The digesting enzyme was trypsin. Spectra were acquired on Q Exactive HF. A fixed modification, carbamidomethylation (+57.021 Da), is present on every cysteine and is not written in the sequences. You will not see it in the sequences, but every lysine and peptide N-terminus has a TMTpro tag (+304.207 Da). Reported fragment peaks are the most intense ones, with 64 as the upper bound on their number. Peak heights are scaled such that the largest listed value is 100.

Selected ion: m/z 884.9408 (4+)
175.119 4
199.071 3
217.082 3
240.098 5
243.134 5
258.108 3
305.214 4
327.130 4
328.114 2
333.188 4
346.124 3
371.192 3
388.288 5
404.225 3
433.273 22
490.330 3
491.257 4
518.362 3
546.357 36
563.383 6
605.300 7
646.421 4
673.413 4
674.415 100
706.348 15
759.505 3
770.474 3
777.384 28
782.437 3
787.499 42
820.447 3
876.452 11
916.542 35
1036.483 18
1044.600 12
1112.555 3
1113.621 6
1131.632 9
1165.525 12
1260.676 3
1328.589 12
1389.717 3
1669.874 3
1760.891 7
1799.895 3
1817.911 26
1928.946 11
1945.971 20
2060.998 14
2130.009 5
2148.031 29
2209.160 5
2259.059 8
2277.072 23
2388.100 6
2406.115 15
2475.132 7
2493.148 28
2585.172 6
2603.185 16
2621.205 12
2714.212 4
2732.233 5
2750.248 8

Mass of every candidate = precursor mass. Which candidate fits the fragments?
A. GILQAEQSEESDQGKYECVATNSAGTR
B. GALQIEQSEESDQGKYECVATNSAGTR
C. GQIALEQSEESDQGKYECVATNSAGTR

Candidate B.

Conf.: 0.99
Peak annotations: 175.12 y1, 333.19 y3, 404.23 y4, 491.26 y5, 605.30 y6, 706.35 y7, 777.38 y8, 876.45 y9, 1036.48 y10, 1165.53 y11, 1328.59 y12, 1760.89 y13, 1817.91 y14, 1945.97 y15, 2061.00 y16, 2148.03 y17, 2277.07 y18, 2406.12 y19, 2493.15 y20, 2621.21 y21, 2750.25 y22, 433.27 b2, 546.36 b3, 674.42 b4, 787.50 b5, 916.54 b6, 1044.60 b7, 1131.63 b8, 1260.68 b9, 1389.72 b10, 2209.16 b15, 1799.90 y14-H2O, 1928.95 y15-NH3, 2130.01 y17-H2O, 2259.06 y18-H2O, 2388.10 y19-H2O, 2475.13 y20-H2O, 2603.19 y21-H2O, 2732.23 y22-H2O, 770.47 b5-NH3, 1113.62 b8-H2O, 518.36 a3, 646.42 a4, 759.51 a5, 199.07 internal SE-H2O, 217.08 internal SE, 240.10 internal EQ-H2O, 243.13 internal IE, 258.11 internal EQ, 328.11 internal SEE-H2O, 346.12 internal SEE, 371.19 internal QIE, 490.33 internal GK, 782.44 internal GKYE, 305.21 intact tag